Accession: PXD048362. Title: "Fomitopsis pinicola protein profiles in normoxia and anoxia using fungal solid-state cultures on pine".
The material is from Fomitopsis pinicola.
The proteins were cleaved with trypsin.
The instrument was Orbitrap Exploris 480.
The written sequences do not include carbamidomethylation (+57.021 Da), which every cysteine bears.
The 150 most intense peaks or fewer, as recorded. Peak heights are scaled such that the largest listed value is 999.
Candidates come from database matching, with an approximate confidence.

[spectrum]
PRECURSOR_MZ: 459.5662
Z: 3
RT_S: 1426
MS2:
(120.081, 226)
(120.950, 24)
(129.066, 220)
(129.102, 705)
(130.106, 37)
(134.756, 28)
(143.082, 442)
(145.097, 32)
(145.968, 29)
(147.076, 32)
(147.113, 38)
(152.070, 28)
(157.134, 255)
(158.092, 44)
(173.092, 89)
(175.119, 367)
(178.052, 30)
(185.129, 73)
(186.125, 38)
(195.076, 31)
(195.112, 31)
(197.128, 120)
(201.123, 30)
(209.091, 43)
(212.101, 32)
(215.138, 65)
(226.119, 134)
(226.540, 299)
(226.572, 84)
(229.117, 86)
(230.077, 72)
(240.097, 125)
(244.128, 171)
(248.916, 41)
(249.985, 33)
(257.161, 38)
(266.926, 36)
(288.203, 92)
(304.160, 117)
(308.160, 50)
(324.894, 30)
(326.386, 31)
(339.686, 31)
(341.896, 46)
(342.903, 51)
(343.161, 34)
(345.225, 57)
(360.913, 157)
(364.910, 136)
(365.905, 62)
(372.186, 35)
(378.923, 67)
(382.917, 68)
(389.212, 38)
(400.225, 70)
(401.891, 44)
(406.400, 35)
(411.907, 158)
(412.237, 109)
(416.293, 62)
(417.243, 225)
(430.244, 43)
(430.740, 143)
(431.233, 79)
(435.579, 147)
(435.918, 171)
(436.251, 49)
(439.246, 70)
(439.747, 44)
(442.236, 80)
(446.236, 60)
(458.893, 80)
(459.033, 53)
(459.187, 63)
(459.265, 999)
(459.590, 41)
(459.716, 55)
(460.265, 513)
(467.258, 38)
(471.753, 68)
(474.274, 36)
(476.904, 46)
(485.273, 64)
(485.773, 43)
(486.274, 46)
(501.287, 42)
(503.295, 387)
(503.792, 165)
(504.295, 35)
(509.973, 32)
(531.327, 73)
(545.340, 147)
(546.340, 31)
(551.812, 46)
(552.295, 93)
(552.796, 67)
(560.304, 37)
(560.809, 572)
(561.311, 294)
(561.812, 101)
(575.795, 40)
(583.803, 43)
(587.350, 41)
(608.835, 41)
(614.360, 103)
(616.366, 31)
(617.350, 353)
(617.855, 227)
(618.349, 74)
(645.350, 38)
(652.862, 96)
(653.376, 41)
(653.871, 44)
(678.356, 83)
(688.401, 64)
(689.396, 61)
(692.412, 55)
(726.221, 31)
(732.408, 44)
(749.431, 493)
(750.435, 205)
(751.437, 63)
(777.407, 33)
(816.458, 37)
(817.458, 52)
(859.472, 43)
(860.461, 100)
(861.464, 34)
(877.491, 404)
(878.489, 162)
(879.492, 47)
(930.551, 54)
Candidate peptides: {"EQIDNVM(+15.99)DKIR": "very likely, 90%"}
Formula: C56H97N17O21S
Monoisotopic mass: 1375.6766 Da
Precursor mass error: +0.1 ppm
Bond coverage: 8 of 10
Source protein: Tubulin alpha chain (FOMPIDRAFT_1040363, S8EJU1)
Observed mass: 1375.677 Da
Stretches of unproven order: E1-Q2, I3-D4
Ions assigned: 175.12 y(1), 288.20 y(2), 416.29 y(3), 531.33 y(4), 678.36 y(5), 339.69 y(5)²⁺, 389.21 y(6)²⁺, 446.24 y(7)²⁺, 560.30 y(9)²⁺, 158.09 y(1)-NH3, 257.16 y(4)-H2O²⁺, 614.36 y(5)-CH4SO, 240.10 b(2)-H2O
Further peaks fit a co-eluting peptide: AALDKQGFKIER (3+, m/z 459.26): 143.08 b(2), 304.16 y(2), 417.24 y(3), 545.34 y(4), 692.41 y(5), 749.43 y(6), 877.49 y(7)